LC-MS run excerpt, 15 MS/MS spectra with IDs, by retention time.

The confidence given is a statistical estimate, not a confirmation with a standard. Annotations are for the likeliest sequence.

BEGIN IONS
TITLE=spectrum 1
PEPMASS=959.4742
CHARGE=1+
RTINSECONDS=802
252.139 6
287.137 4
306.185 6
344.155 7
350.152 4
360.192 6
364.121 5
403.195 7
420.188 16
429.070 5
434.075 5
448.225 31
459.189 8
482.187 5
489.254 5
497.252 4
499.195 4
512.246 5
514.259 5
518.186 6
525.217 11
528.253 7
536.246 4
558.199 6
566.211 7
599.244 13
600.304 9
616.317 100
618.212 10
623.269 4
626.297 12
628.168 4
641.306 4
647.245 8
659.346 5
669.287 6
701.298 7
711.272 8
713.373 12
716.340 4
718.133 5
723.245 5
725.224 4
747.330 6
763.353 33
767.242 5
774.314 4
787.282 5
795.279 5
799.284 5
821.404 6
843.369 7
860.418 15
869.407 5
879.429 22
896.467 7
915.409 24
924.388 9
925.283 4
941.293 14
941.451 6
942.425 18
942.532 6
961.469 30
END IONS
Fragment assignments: 344.155: y(3); 512.246: y(5); 626.297: y(6); 763.353: y(7); 860.418: y(8); 448.225: b(4); 616.317: b(6); 713.373: b(7); 843.369: y(8)-NH3; 528.253: b(5)-NH3; 306.185: a(3); 941.451: parent-H2O; 942.425: parent-NH3
Sequence: VPHNPAPPM
Certainty: firm
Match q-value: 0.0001

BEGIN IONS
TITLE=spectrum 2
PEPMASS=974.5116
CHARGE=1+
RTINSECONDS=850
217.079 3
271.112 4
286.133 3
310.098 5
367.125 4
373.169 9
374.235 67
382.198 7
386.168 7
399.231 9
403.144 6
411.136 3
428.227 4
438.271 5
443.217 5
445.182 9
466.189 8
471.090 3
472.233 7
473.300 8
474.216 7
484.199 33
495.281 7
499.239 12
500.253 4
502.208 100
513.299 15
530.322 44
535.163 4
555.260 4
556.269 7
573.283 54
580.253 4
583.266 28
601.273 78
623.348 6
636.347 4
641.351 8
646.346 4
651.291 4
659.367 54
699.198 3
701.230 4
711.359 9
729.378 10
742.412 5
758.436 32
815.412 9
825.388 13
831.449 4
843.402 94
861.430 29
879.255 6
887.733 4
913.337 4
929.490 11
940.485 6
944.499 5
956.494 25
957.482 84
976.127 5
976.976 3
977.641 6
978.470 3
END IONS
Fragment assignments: 374.235: y(3); 473.300: y(4); 530.322: y(5); 659.367: y(6); 758.436: y(7); 217.079: b(2); 445.182: b(4); 502.208: b(5); 601.273: b(6); 729.378: b(7); 843.402: b(8); 513.299: y(5)-NH3; 641.351: y(6)-H2O; 484.199: b(5)-H2O; 583.266: b(6)-H2O; 711.359: b(7)-H2O; 825.388: b(8)-H2O; 474.216: a(5); 573.283: a(6); 815.412: a(8); 956.494: parent-H2O; 957.482: parent-NH3; 286.133: int VEG; 399.231: int GVKN
Sequence: SEVEGVKNI
Certainty: firm
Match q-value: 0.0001

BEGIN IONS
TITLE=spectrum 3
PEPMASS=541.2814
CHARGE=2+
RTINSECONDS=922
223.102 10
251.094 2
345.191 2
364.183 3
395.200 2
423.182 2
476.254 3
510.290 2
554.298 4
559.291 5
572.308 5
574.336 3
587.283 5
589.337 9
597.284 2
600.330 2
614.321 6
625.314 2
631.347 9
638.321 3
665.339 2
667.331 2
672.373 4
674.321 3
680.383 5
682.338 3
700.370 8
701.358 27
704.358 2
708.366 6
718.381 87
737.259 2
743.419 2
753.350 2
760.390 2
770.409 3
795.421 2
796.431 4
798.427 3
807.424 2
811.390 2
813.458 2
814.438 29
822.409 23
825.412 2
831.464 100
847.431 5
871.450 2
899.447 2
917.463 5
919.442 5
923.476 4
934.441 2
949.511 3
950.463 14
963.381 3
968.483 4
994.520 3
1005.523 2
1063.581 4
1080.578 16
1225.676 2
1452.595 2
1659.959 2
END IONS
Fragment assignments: 631.347: y(5); 718.381: y(6); 831.464: y(7); 994.520: y(8); 251.094: b(2); 364.183: b(3); 708.366: b(6); 822.409: b(7); 950.463: b(8); 614.321: y(5)-NH3; 700.370: y(6)-H2O; 701.358: y(6)-NH3; 813.458: y(7)-H2O; 814.438: y(7)-NH3; 223.102: a(2); 345.191: int SRT
Sequence: SYISRTNQL
Certainty: firm
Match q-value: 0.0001

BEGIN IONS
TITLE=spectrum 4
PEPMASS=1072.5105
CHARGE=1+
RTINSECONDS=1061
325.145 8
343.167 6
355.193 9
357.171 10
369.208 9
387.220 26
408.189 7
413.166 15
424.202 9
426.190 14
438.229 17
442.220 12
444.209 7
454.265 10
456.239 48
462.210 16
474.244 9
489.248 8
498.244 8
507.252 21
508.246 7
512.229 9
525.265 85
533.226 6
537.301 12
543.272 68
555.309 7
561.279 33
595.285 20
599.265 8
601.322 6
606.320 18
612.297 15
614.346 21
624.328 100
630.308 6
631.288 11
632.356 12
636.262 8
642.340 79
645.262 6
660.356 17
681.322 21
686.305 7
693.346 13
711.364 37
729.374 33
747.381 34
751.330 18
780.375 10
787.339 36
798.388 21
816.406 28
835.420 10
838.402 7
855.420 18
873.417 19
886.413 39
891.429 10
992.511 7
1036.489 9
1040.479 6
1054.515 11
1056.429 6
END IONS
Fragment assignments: 413.166: y(4); 512.229: y(5); 599.265: y(6); 686.305: y(7); 787.339: y(8); 886.413: y(9); 387.220: b(4); 474.244: b(5); 561.279: b(6); 660.356: b(7); 747.381: b(8); 891.429: b(10); 456.239: b(5)-H2O; 543.272: b(6)-H2O; 642.340: b(7)-H2O; 729.374: b(8)-H2O; 816.406: b(9)-H2O; 873.417: b(10)-H2O; 632.356: a(7); 1054.515: parent-H2O
Sequence: SVVTSSVSSGY
Certainty: firm
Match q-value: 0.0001

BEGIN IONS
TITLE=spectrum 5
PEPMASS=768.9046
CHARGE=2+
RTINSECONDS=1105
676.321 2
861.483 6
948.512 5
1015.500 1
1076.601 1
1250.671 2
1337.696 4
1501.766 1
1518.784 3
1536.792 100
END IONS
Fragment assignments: 861.483: y(7); 948.512: y(8); 1076.601: y(9); 1250.671: y(11); 1337.696: y(12); 676.321: b(7); 1015.500: b(10); 1536.792: parent
Sequence: AQSSSKSPELLARY
Certainty: good
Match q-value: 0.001

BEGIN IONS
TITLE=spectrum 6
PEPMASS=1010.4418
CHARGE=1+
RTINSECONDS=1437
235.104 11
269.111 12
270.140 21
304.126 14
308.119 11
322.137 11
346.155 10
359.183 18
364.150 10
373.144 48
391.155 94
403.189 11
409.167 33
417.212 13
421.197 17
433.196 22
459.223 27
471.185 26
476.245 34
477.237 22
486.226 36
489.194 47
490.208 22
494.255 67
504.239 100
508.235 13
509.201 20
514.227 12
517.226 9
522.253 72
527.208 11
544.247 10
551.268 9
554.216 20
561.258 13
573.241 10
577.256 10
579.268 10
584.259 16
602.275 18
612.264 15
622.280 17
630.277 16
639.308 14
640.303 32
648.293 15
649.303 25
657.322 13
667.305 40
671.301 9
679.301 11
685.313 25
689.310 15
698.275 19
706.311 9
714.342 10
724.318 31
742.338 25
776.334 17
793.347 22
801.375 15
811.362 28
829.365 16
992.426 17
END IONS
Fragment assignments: 269.111: y(2); 489.194: y(4); 602.275: y(5); 689.310: y(6); 776.334: y(7); 235.104: b(2); 322.137: b(3); 409.167: b(4); 522.253: b(5); 685.313: b(6); 742.338: b(7); 829.365: b(8); 308.119: y(3)-H2O; 471.185: y(4)-H2O; 584.259: y(5)-H2O; 671.301: y(6)-H2O; 391.155: b(4)-H2O; 504.239: b(5)-H2O; 667.305: b(6)-H2O; 724.318: b(7)-H2O; 811.362: b(8)-H2O; 494.255: a(5); 657.322: a(6); 714.342: a(7); 801.375: a(8); 992.426: parent-H2O
Sequence: AYSSIYGSY
Certainty: firm
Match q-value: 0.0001

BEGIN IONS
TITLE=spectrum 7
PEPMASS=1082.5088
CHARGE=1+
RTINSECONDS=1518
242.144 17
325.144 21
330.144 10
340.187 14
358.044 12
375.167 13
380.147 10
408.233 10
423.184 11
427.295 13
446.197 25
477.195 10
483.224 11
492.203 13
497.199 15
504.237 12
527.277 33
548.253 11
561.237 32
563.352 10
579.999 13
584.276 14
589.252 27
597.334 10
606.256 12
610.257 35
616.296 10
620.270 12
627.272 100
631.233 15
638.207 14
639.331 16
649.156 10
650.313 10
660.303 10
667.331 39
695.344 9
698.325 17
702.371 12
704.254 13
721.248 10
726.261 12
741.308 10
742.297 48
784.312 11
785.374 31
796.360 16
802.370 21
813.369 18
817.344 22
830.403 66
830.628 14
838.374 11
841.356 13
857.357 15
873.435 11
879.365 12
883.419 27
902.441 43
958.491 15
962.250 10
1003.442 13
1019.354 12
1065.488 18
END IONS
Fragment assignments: 627.272: y(5); 742.297: y(6); 841.356: y(7); 242.144: b(2); 667.331: b(6); 830.403: b(7); 610.257: y(5)-NH3; 650.313: b(6)-NH3; 813.369: b(7)-NH3; 883.419: b(8)-H2O; 639.331: a(6); 1065.488: parent-NH3; 375.167: int PNY; 446.197: int PNYA
Sequence: IQVDPNYAY
Certainty: firm
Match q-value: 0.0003

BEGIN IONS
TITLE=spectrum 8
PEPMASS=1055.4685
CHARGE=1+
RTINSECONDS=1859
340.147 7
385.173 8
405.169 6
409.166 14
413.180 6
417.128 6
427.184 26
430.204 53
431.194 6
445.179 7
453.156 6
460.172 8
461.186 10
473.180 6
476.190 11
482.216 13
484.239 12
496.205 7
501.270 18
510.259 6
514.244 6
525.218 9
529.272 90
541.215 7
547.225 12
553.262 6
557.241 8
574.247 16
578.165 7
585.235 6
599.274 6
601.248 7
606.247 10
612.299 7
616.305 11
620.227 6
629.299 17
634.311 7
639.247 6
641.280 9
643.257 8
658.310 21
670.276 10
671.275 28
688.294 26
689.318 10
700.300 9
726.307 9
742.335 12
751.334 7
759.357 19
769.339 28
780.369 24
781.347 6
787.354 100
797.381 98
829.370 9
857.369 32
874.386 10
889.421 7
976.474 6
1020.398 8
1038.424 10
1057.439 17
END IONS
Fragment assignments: 482.216: y(4); 629.299: y(5); 797.381: y(7); 427.184: b(4); 574.247: b(5); 688.294: b(6); 787.354: b(7); 874.386: b(8); 780.369: y(7)-NH3; 409.166: b(4)-H2O; 670.276: b(6)-H2O; 671.275: b(6)-NH3; 769.339: b(7)-H2O; 857.369: b(8)-NH3; 759.357: a(7); 1038.424: parent-NH3; 430.204: int PAFN; 529.272: int PAFNV; 616.305: int PAFNVS
Sequence: EEPAFNVSY
Certainty: firm
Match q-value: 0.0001

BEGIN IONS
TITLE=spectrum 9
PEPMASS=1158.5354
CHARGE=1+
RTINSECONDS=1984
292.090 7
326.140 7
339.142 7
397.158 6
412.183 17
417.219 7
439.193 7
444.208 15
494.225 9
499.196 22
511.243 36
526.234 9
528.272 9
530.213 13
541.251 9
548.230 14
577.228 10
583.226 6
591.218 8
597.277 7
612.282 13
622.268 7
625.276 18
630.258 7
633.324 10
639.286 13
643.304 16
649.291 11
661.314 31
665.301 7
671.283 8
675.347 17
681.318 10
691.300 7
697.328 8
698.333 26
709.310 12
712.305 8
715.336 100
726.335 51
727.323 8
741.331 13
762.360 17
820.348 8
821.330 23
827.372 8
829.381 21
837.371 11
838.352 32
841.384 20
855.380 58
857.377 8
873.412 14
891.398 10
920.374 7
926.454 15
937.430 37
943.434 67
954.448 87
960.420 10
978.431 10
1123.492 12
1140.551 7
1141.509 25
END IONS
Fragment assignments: 715.336: y(6); 829.381: y(7); 444.208: b(4); 726.335: b(7); 855.380: b(8); 954.448: b(9); 697.328: y(6)-H2O; 709.310: b(7)-NH3; 837.371: b(8)-H2O; 838.352: b(8)-NH3; 937.430: b(9)-NH3; 698.333: a(7); 926.454: a(9); 1141.509: parent-NH3; 326.140: int NPN; 412.183: int PNAE; 511.243: int PNAEV
Sequence: SELNPNAEVW
Certainty: firm
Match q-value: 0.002

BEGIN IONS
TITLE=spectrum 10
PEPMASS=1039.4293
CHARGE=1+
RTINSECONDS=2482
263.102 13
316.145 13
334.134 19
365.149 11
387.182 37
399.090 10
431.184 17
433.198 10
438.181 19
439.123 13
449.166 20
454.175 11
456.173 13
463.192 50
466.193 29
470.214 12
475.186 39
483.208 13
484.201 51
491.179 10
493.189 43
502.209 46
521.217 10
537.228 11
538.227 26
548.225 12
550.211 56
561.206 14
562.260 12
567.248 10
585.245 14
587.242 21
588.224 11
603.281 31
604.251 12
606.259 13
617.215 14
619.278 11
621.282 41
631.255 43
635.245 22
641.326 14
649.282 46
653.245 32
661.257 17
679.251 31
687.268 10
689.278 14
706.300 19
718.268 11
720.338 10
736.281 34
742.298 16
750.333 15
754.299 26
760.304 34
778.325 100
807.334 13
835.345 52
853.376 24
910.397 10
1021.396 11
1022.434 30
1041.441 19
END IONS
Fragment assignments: 538.227: y(4); 653.245: y(5); 754.299: y(6); 853.376: y(7); 387.182: b(4); 502.209: b(5); 649.282: b(6); 778.325: b(7); 835.345: b(8); 635.245: y(5)-H2O; 736.281: y(6)-H2O; 484.201: b(5)-H2O; 631.255: b(6)-H2O; 760.304: b(7)-H2O; 621.282: a(6); 750.333: a(7); 1021.396: parent-H2O; 263.102: int DF; 316.145: int DVT; 334.134: int FEG; 449.166: int DFEG; 493.189: int TDFE
Sequence: ADVTDFEGW
Certainty: firm
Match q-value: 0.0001

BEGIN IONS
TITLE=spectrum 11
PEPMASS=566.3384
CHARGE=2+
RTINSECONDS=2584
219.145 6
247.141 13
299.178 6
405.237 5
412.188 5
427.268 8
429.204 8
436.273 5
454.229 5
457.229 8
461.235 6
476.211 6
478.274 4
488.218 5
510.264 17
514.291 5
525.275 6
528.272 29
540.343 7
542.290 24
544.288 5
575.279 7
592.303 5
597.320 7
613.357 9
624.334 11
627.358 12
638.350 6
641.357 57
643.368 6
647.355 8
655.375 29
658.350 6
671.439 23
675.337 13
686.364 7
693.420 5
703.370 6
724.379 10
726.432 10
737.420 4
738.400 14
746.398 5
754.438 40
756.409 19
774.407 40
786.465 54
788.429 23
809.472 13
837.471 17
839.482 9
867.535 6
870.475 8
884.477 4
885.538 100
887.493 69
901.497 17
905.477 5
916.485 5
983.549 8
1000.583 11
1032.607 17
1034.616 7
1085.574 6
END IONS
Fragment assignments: 671.439: y(6); 786.465: y(7); 885.538: y(8); 1032.607: y(9); 247.141: b(2); 461.235: b(4); 575.279: b(5); 703.370: b(6); 774.407: b(7); 887.493: b(8); 1000.583: b(9); 867.535: y(8)-H2O; 756.409: b(7)-H2O; 870.475: b(8)-NH3; 983.549: b(9)-NH3; 219.145: a(2); 427.268: int NKAL; 429.204: int DNKA; 457.229: int VDNK; 476.211: int FVDN
Sequence: VFVDNKALLL
Certainty: firm
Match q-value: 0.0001

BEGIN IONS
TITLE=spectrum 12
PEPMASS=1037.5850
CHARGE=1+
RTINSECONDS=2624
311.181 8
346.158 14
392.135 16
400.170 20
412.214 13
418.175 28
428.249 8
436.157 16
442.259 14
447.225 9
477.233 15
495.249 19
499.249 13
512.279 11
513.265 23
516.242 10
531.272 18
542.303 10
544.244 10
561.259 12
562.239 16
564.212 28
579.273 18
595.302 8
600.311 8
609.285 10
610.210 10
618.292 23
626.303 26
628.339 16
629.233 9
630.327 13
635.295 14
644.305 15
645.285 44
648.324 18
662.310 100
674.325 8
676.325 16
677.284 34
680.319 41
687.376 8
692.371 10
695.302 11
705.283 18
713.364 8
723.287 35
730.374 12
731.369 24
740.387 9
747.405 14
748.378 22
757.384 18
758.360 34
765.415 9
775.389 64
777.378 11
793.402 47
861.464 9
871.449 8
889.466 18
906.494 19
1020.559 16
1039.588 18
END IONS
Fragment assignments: 579.273: b(5); 680.319: b(6); 793.402: b(7); 906.494: b(8); 447.225: b(4)-H2O; 561.259: b(5)-H2O; 562.239: b(5)-NH3; 662.310: b(6)-H2O; 775.389: b(7)-H2O; 889.466: b(8)-NH3; 765.415: a(7); 1020.559: parent-NH3; 442.259: int NTIL
Sequence: VYTTNTILL
Certainty: firm
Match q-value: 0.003

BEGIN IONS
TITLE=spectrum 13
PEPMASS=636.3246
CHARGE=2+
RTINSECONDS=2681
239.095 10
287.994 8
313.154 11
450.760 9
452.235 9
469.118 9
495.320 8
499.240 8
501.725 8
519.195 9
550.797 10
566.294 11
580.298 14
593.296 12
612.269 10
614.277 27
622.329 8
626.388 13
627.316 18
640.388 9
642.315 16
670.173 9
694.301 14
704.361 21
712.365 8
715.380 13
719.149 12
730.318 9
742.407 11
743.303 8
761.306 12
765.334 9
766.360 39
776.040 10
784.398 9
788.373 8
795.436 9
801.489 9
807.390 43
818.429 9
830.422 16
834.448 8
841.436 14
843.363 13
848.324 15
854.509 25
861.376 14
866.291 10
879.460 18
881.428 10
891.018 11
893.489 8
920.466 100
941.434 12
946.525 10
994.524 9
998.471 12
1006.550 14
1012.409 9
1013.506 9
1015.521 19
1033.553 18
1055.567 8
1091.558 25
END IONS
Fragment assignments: 1055.567: y(9); 694.301: b(6); 807.390: b(7); 920.466: b(8); 1033.553: b(9); 1015.521: b(9)-H2O; 627.316: parent-H2O++
Sequence: SESDKFILLGY
Certainty: firm
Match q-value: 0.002

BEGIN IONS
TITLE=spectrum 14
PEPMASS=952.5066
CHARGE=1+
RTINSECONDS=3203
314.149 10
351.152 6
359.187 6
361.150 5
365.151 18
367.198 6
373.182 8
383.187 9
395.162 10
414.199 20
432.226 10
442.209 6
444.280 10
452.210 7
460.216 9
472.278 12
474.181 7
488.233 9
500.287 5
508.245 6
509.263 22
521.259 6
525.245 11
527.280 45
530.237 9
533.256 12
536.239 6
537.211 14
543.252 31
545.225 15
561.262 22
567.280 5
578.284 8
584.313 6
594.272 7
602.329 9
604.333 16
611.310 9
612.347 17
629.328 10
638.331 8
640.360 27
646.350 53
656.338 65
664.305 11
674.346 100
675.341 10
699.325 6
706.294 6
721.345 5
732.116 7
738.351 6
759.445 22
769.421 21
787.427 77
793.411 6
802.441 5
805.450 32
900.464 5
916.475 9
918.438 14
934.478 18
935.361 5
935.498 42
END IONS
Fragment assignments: 373.182: b(4); 460.216: b(5); 561.262: b(6); 674.346: b(7); 787.427: b(8); 442.209: b(5)-H2O; 543.252: b(6)-H2O; 656.338: b(7)-H2O; 769.421: b(8)-H2O; 432.226: a(5); 646.350: a(7); 759.445: a(8); 359.187: int GSTL; 414.199: int PAGST; 527.280: int PAGSTL; 675.341: b(7) M+1
Sequence: FPAGSTLIF
Certainty: firm
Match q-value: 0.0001

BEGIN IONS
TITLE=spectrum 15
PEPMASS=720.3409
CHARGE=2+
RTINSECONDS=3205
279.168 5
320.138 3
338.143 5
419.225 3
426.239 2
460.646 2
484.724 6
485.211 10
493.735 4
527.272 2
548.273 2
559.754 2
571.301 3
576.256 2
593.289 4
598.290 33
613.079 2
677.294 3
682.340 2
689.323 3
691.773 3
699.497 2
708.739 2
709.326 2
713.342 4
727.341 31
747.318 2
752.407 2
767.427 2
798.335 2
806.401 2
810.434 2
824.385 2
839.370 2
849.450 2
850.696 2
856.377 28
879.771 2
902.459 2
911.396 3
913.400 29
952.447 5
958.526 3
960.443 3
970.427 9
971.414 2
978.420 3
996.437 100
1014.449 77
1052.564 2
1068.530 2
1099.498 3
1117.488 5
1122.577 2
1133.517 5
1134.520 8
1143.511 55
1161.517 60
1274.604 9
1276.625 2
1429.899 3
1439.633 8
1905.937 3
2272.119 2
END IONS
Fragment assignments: 279.168: y(2); 426.239: y(3); 527.272: y(4); 713.342: y(6); 338.143: b(3); 485.211: b(4); 598.290: b(5); 727.341: b(6); 856.377: b(7); 913.400: b(8); 1014.449: b(9); 1161.517: b(10); 1274.604: b(11); 824.385: y(7)-H2O; 320.138: b(3)-H2O; 709.326: b(6)-H2O; 996.437: b(9)-H2O; 1143.511: b(10)-H2O; 1133.517: a(10); 419.225: int GTFL
Sequence: HEAFIEEGTFLF
Certainty: firm
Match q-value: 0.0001

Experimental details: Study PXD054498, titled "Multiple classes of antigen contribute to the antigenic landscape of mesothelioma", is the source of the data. organism=Homo sapiens. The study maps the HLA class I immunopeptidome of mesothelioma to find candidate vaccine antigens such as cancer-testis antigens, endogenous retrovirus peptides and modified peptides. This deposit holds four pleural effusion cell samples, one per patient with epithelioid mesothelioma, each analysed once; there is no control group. The sample: material: pleural effusion cells; clinical group: epithelioid malignant pleural mesothelioma; extract: HLA class I peptides (W6/32 immunoprecipitation). Prep note: protease digestion skipped. The instrument used was Bruker Daltonics timsTOF series.